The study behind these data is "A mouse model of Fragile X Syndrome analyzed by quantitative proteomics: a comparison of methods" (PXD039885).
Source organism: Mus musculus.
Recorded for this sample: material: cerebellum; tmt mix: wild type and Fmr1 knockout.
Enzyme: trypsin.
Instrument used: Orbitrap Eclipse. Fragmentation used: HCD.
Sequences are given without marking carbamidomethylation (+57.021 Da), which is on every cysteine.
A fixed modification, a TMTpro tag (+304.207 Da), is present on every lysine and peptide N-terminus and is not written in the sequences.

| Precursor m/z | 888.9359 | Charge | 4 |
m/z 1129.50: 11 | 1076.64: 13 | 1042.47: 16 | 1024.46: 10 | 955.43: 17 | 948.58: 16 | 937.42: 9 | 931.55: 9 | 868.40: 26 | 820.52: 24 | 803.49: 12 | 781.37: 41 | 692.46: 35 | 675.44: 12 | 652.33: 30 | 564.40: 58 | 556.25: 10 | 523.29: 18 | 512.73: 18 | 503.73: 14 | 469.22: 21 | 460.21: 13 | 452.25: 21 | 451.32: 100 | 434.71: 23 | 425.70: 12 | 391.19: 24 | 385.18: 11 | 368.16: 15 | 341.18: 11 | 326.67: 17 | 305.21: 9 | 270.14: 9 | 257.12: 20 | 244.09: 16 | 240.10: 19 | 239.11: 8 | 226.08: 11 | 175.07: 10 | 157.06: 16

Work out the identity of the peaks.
{"int(SS-H2O)": 157.06, "int(SS)": 175.07, "int(QQ)": 257.12, "int(PTA)": 270.14, "whole tag": 305.21, "int(PTAA)": 341.18, "int(QQQ)": 385.18, "y1": 451.32, "b1": 452.25, "b2": 523.29, "y2": 564.40, "b3": 652.33, "y3-NH3": 675.44, "y3": 692.46, "b4": 781.37, "y4-NH3": 803.49, "y4": 820.52, "b5": 868.40, "y5-NH3": 931.55, "b6-H2O": 937.42, "y5": 948.58, "b6": 955.43, "b7-H2O": 1024.46, "b7": 1042.47, "y6": 1076.64, "b8": 1129.50}

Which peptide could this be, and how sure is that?
1. M[+15.9949]AEESSSSSSSSSPTAATSQQQQQQQLK | confident

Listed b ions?
b1, b2, b3, b4, b5, b6, b7 and b8.

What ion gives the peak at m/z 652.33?
That peak, m/z 652.33, is b3: the first 3 residues (MAE), charge 1+.